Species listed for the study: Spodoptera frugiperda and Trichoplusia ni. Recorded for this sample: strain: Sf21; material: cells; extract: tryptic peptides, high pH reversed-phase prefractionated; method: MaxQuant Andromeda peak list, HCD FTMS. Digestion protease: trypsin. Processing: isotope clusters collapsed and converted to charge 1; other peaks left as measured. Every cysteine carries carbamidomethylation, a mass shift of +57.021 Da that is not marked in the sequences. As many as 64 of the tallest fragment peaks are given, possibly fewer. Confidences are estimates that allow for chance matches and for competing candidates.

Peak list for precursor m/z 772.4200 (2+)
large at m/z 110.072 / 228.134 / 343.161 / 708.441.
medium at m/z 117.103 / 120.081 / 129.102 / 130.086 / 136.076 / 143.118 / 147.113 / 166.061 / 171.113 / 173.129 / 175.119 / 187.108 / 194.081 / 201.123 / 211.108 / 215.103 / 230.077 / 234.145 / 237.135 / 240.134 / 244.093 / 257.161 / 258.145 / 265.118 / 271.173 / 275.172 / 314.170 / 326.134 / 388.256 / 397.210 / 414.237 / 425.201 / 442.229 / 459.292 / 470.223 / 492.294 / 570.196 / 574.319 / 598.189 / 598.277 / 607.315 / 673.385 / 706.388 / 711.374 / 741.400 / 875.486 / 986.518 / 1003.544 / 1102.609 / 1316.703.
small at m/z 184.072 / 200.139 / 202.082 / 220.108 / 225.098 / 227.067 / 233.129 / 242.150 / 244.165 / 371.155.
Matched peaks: 147.113 = y(1), 275.172 = y(2), 388.256 = y(3), 459.292 = y(4), 574.319 = y(5), 673.385 = y(6), 875.486 = y(8), 1003.544 = y(9), 1102.609 = y(10), 1316.703 = y(12), 228.134 = b(2), 343.161 = b(3), 442.229 = b(4), 129.102 = y(1)-H2O, 130.086 = y(1)-NH3, 257.161 = y(2)-H2O, 258.145 = y(2)-NH3, 986.518 = y(9)-NH3, 211.108 = b(2)-NH3, 326.134 = b(3)-NH3, 425.201 = b(4)-NH3, 200.139 = a(2), 414.237 = a(4), 173.129 = internal TV-CO, 187.108 = internal DV-CO, 201.123 = internal TV, 215.103 = internal DV, 242.150 = internal IQ, 244.093 = internal QD, 314.170 = internal DVV
Assignment: VQDVVQTTVDAIQK, probability 0.99
Modifications: none
Calculated monoisotopic mass: 1542.8253 Da
Mass error: +0.1 ppm
Cleavages seen: 11 of 13
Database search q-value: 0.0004
Precursor neutral mass: 1542.825 Da
Order not fixed by the main ion series: V1-Q2